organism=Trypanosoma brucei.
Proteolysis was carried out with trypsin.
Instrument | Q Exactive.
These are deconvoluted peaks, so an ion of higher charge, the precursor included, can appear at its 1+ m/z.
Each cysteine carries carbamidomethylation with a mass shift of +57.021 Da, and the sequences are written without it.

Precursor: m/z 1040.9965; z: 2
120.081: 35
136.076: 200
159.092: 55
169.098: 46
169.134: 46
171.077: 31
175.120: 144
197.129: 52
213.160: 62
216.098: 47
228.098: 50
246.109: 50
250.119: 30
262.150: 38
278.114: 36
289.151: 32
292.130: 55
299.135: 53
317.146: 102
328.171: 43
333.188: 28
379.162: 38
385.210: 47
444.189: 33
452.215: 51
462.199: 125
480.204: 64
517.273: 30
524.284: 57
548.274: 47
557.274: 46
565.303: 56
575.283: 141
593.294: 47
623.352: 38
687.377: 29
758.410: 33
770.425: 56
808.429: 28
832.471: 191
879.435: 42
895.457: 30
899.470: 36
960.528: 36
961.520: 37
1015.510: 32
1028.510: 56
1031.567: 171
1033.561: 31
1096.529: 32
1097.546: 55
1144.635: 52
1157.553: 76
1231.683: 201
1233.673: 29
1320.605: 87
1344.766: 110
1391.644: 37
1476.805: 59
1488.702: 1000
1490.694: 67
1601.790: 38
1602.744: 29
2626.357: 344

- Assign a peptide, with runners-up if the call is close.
  TSGAYLPAYEEEFVSYVR
ID confidence: 0.99

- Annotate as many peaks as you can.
  Imm-F = 120.081, Imm-Y = 136.076, internal PA = 169.098, b2-H2O = 171.077, y1 = 175.120, internal SGA = 216.098, b3-H2O = 228.098, b3 = 246.109, a4 = 289.151, internal GAY = 292.130, b4-H2O = 299.135, b4 = 317.146, internal SGAY = 379.162, a5 = 452.215, b5-H2O = 462.199, b5 = 480.204, y4 = 524.284, a6 = 565.303, b6-H2O = 575.283, b6 = 593.294, y5 = 623.352, y6 = 770.425, y7 = 899.470, y8 = 1028.510, y9 = 1157.553, y10 = 1320.605, y11 = 1391.644, y12 = 1488.702, y13 = 1601.790

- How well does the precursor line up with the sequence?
  Taking 1040.9967 as the calculated m/z, the error equals -0.2 ppm.

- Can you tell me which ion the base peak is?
  Assignment for m/z 1488.702: y12, i.e. the last 12 residues (PAYEEEFVSYVR), charge 1+.